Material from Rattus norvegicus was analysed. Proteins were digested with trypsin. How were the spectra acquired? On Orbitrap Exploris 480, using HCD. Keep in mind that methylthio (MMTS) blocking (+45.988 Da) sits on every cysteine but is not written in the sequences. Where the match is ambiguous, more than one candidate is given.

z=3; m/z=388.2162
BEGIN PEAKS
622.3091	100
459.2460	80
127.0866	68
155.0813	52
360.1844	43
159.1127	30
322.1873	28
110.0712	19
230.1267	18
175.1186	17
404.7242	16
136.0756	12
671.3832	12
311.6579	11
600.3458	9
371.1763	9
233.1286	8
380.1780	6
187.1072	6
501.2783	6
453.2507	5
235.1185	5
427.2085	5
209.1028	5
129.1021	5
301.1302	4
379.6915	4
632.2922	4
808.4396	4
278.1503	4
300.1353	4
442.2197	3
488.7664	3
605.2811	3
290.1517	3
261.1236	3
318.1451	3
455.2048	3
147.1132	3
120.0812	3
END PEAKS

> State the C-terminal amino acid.
It is arginine (R).

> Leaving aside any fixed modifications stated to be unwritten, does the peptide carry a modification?
None.

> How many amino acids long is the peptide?
It contains 12 residues.

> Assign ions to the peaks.
ion	m/z
y1	175.1186
y5	501.2783
y6	600.3458
y7	671.3832
y8	808.4396
y8^2	404.7242
y9^2	453.2507
y10^2	488.7664
b2	187.1072
b10^2	459.2460
a2	159.1127
imm H	110.0712

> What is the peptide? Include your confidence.
1) SVAPHAVASPAR - 0.99

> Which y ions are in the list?
y1, y5, y6, y7, y8, y9 and y10.

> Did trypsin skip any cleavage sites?
None present.